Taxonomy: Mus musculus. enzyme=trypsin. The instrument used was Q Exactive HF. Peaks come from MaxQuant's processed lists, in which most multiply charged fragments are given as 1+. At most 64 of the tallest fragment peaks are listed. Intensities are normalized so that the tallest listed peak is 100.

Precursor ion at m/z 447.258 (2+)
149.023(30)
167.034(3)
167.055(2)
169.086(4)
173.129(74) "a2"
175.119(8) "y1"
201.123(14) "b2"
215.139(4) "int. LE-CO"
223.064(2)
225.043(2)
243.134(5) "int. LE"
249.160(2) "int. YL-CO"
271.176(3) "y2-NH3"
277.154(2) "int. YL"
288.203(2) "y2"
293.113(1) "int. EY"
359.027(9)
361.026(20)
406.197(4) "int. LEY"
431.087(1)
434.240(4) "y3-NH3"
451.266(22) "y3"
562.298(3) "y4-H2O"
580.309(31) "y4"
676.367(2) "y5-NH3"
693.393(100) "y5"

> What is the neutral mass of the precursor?
M = (m/z − 1.00728) × 2 = 892.501 Da.

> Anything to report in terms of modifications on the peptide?
None to report.

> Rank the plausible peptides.
SILEYLR
Match confidence: 99%

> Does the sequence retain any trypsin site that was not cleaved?
There are none.

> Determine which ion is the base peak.
The peak at m/z 693.393 is y5: the last 5 residues (LEYLR), charge 1+.

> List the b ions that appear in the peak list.
b2.